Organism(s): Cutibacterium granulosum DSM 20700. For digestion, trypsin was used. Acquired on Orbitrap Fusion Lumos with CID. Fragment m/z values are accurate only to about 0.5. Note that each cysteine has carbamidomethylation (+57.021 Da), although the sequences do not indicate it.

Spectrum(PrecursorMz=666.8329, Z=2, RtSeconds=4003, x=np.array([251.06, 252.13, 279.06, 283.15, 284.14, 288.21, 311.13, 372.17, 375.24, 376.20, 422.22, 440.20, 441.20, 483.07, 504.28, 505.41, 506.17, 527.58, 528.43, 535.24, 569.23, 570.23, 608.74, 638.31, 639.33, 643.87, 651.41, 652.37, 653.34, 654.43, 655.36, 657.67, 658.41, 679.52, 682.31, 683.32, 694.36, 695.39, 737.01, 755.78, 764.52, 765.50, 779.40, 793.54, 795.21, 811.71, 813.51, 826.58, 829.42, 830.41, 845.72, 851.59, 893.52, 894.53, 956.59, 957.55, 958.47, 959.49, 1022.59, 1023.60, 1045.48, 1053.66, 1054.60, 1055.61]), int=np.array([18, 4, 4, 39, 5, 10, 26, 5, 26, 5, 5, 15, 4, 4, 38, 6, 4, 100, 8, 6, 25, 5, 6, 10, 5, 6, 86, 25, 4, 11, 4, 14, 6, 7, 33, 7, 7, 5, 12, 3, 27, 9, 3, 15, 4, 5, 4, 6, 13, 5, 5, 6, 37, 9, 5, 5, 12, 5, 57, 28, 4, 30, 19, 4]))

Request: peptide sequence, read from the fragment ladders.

A precursor at m/z 666.8329 with charge 2+ means a neutral mass of 1331.651 Da.

Reading from the C-terminal end, the y series starts at water plus a proton (19.018):
y2 288.21: +269.19 = a gap (could be L/I + R, in either order)
y3 375.24: +87.03 = S
y4 504.28: +129.04 = E
y5 651.41: +147.13 = F
y6 764.52: +113.11 = L/I
y7 893.52: +129.00 = E
y8 1022.59: +129.07 = E
Gap between the last y ion and the whole peptide (MH+): 310.07 = a gap (could be F + Y, or M(+15.99) + Y, in either order)

Reading the b ions from the N-terminus, with a proton (1.007) as the start:
b2 311.13: +310.12 = a gap (could be F + Y, or M(+15.99) + Y, in either order)
b3 440.20: +129.07 = E
b4 569.23: +129.03 = E
b5 682.31: +113.08 = L/I
b6 829.42: +147.11 = F
b7 958.47: +129.05 = E
b8 1045.48: +87.01 = S
Gap between the last b ion and the whole peptide (MH+, less water): 269.17 = a gap (could be L/I + R, in either order)

Result: [310.12 Da]EELFES[269.19 Da], incomplete where a mass is shown. L = Leu or Ile.

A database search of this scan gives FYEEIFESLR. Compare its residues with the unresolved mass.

FY accounts for the 310.12 gap (calc. 310.132).
LR accounts for the 269.19 gap (calc. 269.185).
Whole peptide: calculated 1331.640 Da, measured 1331.651.

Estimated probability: 0.90
Assigned peaks: 651.41 is y5+, 1022.59 is y8+, 283.15 is a2+, 504.28 is y4+, 893.52 is y7+, 682.31 is b5+, 1023.60 is y8+ isotope, 764.52 is y6+, 311.13 is b2+, 375.24 is y3+, 569.23 is b4+, 652.37 is y5+ isotope, 440.20 is b3+, 657.67 is precursor-H2O++, 829.42 is b6+, 958.47 is b7+, 288.21 is y2+, 765.50 is y6+ isotope, 894.53 is y7+ isotope, 683.32 is b5+ isotope, 505.41 is y4+ isotope, 830.41 is b6+ isotope, 376.20 is y3+ isotope, 959.49 is b7+ isotope, 570.23 is b4+ isotope, 422.22 is b3-H2O+, 1045.48 is b8+, 441.20 is b3+ isotope